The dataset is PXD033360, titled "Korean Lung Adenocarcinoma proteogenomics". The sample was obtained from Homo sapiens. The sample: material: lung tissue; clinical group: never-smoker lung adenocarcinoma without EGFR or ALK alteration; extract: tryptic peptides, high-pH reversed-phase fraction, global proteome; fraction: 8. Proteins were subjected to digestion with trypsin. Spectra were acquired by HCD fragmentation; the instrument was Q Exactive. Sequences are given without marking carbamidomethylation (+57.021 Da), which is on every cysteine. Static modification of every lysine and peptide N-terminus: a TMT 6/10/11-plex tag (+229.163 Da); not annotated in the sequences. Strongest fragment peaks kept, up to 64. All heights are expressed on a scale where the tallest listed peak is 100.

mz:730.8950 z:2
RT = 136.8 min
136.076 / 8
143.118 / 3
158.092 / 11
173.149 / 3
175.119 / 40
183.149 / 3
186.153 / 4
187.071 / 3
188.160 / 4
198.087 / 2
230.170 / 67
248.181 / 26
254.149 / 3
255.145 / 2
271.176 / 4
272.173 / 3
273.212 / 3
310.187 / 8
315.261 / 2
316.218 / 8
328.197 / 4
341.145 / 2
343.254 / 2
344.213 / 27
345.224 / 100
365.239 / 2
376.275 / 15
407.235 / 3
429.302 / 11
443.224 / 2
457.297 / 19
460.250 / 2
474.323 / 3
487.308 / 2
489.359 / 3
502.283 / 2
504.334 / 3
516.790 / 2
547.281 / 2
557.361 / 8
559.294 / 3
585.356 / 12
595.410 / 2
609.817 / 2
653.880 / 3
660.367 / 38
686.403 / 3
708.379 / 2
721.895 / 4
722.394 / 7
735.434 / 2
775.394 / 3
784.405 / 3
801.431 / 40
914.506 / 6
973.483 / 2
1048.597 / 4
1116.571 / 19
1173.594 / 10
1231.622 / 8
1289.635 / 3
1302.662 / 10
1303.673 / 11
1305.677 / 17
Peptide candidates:
  NLQTDLSDGLR, 90%
Modified residues: only the fixed ones; Elemental formula: C58[13C]4H106N17[15N]O22; Calculated monoisotopic mass: 1459.7834 Da; Error: -5.4 ppm; Cleavages seen: 10 of 10; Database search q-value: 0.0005
Matched peaks:
158.092: y(1)-NH3
175.119: y(1)
230.170: tag ion
271.176: y(2)-NH3
316.218: a(1)
328.197: y(3)-NH3
344.213: b(1)
345.224: y(3)
429.302: a(2)
443.224: y(4)-NH3
457.297: b(2)
460.250: y(4)
547.281: y(5)
557.361: a(3)
559.294: y(10)^2+
585.356: b(3)
660.367: y(6)
686.403: b(4)
721.895: parent-H2O^2+
722.394: parent-H2O^2+ isotope
775.394: y(7)
784.405: b(5)-NH3
801.431: b(5)
914.506: b(6)
1116.571: b(8)
1173.594: b(9)